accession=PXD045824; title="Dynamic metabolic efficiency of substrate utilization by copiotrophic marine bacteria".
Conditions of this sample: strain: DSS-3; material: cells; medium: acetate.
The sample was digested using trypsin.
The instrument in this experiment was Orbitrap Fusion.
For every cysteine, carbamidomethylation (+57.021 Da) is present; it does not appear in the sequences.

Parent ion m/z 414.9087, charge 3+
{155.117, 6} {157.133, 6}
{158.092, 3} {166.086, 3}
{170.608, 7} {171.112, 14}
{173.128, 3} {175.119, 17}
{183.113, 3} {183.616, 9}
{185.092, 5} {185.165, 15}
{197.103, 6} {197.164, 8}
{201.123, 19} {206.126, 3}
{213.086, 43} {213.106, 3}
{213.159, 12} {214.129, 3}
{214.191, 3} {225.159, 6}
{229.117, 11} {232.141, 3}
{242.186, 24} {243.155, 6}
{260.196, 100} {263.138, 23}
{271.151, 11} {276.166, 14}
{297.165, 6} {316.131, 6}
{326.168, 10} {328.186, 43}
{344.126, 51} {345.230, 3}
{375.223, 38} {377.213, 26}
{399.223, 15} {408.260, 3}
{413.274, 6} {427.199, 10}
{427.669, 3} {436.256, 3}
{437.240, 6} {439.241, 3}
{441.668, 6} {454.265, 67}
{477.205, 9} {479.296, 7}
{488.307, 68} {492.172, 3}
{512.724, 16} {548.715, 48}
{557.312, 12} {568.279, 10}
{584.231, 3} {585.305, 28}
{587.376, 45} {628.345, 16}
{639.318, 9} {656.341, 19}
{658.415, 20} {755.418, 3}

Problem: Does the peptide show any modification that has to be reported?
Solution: No modifications to list.

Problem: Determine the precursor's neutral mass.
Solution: The neutral mass is 1241.704 Da, from (m/z − 1.00728) × 3.

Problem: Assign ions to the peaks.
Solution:
| m/z | ion |
|---|---|
| 260.196 | y2 +IK |
| 375.223 | y3 +D |
| 488.307 | y4 +L |
| 587.376 | y5 +V |
| 658.415 | y6 +A |
| 242.186 | b2 +KL |
| 454.265 | b4 +PD |
| 585.305 | b5 +M |
| 656.341 | b6 +A |
| 755.418 | b7 +V |
| 225.159 | b2-17 |
| 436.256 | b4-18 |
| 437.240 | b4-17 |
| 568.279 | b5-17 |
| 639.318 | b6-17 |
| 214.191 | a2 |
| 557.312 | a5 |
| 628.345 | a6 |
| 171.112 | AV internal |
| 185.092 | PD-28 internal |
| 185.165 | VL-28 internal |
| 201.123 | LD-28 internal |
| 213.086 | PD internal |
| 213.159 | VL internal |
| 229.117 | LD internal |
| 326.168 | LPD internal |
| 328.186 | VLD internal |
| 344.126 | PDM internal |
| 399.223 | AVLD internal |

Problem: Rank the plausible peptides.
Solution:
1. KLPDMAVLDIK, probability 99%

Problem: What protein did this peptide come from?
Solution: DNA-binding response regulator ChvI (chvI, Q5LVJ1, Ruegeria pomeroyi), residues 44 to 54.

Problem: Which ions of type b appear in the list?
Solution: b2, b4, b5, b6 and b7.

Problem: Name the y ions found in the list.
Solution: y2, y3, y4, y5 and y6.

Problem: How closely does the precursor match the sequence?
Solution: Theoretical m/z = 414.9091, thus error = -0.9 ppm.